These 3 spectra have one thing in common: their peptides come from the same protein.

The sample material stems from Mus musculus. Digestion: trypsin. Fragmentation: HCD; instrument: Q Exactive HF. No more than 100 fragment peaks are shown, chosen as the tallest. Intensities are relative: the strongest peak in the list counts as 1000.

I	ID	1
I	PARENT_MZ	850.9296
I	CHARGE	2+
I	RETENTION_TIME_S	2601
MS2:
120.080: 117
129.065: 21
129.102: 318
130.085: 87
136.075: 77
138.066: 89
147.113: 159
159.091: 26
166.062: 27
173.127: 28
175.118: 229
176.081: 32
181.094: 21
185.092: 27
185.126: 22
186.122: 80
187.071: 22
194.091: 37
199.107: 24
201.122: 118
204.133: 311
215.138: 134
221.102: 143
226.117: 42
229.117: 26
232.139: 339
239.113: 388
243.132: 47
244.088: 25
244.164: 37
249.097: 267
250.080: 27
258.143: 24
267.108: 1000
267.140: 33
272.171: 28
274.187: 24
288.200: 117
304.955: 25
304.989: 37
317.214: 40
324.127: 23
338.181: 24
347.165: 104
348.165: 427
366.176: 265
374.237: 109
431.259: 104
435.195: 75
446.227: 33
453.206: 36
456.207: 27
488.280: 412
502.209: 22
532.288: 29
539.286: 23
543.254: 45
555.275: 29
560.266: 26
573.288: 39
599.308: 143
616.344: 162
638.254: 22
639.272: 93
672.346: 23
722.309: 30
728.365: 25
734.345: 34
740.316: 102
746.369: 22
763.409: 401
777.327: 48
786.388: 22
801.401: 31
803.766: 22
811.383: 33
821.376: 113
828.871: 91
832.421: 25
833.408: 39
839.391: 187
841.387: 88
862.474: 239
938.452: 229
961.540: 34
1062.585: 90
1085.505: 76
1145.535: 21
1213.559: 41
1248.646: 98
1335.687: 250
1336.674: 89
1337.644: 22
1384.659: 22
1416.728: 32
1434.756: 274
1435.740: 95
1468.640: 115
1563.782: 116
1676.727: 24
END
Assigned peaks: imm F = 120.08 | y1-H2O = 129.10 | y1-NH3 = 130.09 | y1 = 147.11 | internal TV-CO = 173.13 | y2-H2O = 186.12 | internal GE = 187.07 | internal TV = 201.12 | y2 = 204.13 | internal EV = 229.12 | a2 = 239.11 | b2-H2O = 249.10 | b2 = 267.11 | y3 = 317.21 | a3 = 338.18 | b3-H2O = 348.17 | b3 = 366.18 | y4 = 374.24 | y5 = 431.26 | b4-H2O = 435.20 | b4 = 453.21 | y6 = 488.28 | b10(2+) = 543.25 | y7-NH3 = 599.31 | y7 = 616.34 | b6 = 639.27 | b7-H2O = 722.31 | b7 = 740.32 | y8-NH3 = 746.37 | y8 = 763.41 | b8-H2O = 821.38 | b8 = 839.39 | y9 = 862.47 | b9 = 938.45 | y10 = 961.54 | y11 = 1062.59 | b10 = 1085.51 | b11 = 1213.56 | y13 = 1248.65 | y14 = 1335.69 | b14 = 1384.66 | y15-H2O = 1416.73 | y15 = 1434.76 | y16 = 1563.78
Candidates:
  HEVSGETVVFQGGGLGK, almost certain

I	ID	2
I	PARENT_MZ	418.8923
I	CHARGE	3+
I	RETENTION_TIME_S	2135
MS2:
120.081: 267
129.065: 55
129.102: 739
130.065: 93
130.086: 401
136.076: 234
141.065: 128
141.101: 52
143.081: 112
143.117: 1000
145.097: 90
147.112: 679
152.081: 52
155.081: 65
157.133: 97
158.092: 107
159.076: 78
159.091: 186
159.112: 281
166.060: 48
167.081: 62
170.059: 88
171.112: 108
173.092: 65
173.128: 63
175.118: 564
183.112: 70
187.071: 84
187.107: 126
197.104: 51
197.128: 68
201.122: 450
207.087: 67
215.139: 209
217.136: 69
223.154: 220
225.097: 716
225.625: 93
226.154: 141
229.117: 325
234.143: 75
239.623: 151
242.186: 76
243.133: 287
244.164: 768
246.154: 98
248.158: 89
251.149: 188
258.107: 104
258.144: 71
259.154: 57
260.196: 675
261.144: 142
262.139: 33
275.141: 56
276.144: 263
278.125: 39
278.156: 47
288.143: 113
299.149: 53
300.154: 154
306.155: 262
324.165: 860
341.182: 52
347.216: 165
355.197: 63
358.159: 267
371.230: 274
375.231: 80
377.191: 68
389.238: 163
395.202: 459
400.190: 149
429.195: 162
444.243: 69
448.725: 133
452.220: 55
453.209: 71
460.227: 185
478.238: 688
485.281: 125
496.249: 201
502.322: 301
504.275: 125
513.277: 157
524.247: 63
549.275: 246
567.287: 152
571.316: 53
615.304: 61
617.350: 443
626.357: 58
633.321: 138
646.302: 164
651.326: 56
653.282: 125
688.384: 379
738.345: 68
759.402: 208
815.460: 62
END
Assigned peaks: y1-H2O = 129.10 | y1-NH3 = 130.09 | y1 = 147.11 | a2 = 197.10 | b2-H2O = 207.09 | b2 = 225.10 | b5-H2O(2+) = 239.62 | y2-H2O = 242.19 | internal AAD = 258.11 | internal SVA = 258.14 | y2 = 260.20 | b6-H2O(2+) = 275.14 | internal ADL = 300.15 | b3-H2O = 306.16 | b3 = 324.17 | internal DLE = 358.16 | y3-H2O = 371.23 | b4-H2O = 377.19 | y3 = 389.24 | b4 = 395.20 | internal ADLE = 429.20 | b5-H2O = 478.24 | b5 = 496.25 | y4 = 502.32 | b6-H2O = 549.28 | b6 = 567.29 | y5 = 617.35 | y6 = 688.38
Candidates:
  HSVATAADLELK, almost certain

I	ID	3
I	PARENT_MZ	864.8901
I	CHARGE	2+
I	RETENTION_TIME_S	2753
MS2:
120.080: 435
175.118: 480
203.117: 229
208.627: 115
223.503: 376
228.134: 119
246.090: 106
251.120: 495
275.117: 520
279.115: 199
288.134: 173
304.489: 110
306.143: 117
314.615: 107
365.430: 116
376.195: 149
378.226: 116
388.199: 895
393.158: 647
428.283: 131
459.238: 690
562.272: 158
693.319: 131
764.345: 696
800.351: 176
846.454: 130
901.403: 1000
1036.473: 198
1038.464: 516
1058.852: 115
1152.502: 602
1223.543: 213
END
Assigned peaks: imm F = 120.08 | y1 = 175.12 | internal NL = 228.13 | internal MN = 246.09 | a2 = 251.12 | b2 = 279.12 | y3 = 376.20 | b3 = 393.16 | y4 = 562.27 | y6 = 764.35 | y7 = 901.40 | b9 = 1036.47 | y8 = 1038.46 | y9 = 1152.50 | y10 = 1223.54
Candidates:
  FMNLANHHAMWNSR, almost certain

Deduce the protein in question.
Proteasome adapter and scaffold protein ECM29 (Ecpas, Q6PDI5).